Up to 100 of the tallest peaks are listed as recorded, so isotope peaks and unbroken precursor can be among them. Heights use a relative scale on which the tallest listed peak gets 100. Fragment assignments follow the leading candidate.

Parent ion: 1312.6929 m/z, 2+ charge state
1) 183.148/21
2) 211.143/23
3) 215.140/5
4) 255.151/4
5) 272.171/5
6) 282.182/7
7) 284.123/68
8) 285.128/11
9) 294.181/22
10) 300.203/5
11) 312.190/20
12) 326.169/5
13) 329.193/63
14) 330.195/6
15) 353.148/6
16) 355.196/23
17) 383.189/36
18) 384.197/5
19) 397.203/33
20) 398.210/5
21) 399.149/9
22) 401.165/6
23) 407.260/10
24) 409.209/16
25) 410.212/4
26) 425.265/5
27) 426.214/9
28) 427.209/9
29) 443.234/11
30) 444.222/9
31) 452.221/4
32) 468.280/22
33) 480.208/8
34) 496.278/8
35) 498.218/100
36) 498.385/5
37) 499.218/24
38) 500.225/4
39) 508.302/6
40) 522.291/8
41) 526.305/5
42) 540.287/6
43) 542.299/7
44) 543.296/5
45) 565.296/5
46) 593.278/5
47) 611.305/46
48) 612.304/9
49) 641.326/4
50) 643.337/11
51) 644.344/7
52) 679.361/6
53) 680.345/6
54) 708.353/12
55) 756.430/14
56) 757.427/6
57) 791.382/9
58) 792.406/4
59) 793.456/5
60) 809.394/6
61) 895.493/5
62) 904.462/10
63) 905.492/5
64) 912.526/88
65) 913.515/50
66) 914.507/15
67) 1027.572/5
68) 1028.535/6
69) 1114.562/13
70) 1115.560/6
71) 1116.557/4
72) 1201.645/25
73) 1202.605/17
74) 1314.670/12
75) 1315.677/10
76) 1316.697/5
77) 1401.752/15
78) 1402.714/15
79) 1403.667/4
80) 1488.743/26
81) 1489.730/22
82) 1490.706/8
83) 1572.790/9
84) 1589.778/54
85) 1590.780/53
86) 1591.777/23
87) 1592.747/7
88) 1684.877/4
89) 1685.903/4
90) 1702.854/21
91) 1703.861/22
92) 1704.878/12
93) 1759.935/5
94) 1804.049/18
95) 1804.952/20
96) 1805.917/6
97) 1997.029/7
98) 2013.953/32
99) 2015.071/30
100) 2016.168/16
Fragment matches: y2 +PR at 272.171, y3 +G at 329.193, y4 +N at 443.234, y5 +V at 542.299, y7 +LT at 756.430, y9 +GV at 912.526, y10 +D at 1027.572, y14 at 1401.752, y15 +S at 1488.743, b2 +IP at 211.143, b3 +A at 282.182, b4 +D at 397.203, b5 +V at 496.278, b6 +D at 611.305, b7 +P at 708.353, y4-NH3 at 426.214, y9-NH3 at 895.493, y16-NH3 at 1572.790, y17-H2O at 1684.877, y17-NH3 at 1685.903, y20-NH3 at 1997.029, b9-H2O at 904.462, a2 at 183.148, a5 at 468.280, int. PAD at 284.123, int. PLT-H2O at 294.181, int. PLT at 312.190, int. DPL at 326.169, int. PADV at 383.189, int. ADVD at 401.165, int. PADVD at 498.218, int. PAD iso1 at 285.128, y3 iso1 at 330.195, int. PADV iso1 at 384.197, b4 iso1 at 398.210, int. PADVD iso1 at 499.218, int. PADVD iso2 at 500.225, b6 iso1 at 612.304, y7 iso1 at 757.427
Hits:
#1 IPADVDPLTITSSLSSDGVLTVNGPR 99%
Elemental formula: C113H190N30O41; Calculated monoisotopic mass: 2623.3705 Da; Mass error: +0.3 ppm; Explained intensity: 51%; Backbone bonds with an ion: 15 of 25; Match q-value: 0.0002; From protein: Alpha-crystallin B chain (Cryab, P23927); Protein positions: 124-149; Residues the ladder does not order: I1-P2, L8-T11, S13-S16, G18-V19, L20-T21, P25-R26

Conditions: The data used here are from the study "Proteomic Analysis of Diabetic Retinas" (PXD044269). Sample origin: Mus musculus. Sample conditions: strain: C57BL/6J; material: retina; extract: global proteome (no glycan enrichment). The peptides come from proteins digested with trypsin. Precursors were fragmented using HCD; instrument: LTQ Orbitrap Velos.